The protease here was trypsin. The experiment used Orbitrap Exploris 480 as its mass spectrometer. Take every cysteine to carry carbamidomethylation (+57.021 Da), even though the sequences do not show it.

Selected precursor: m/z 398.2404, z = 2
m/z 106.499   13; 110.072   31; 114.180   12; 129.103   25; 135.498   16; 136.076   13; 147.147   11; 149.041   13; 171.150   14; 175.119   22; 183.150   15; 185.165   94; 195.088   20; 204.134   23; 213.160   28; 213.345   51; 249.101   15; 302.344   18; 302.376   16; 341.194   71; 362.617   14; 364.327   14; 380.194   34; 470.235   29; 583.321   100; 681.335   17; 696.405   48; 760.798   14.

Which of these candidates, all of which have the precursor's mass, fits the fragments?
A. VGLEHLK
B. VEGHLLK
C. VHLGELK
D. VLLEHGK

Answer: D (VLLEHGK). Matched b and y ions stand at 1 for A, 1 for B, 1 for C and 6 for D.

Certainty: secure, 99%
What each peak is: 583.321 (y5), 185.165 (a2), 341.194 (y3), 696.405 (y6), 380.194 (internal LEH), 110.072 (imm(H)), 470.235 (y4), 213.160 (b2), 129.103 (y1-H2O), 204.134 (y2), 195.088 (internal HG)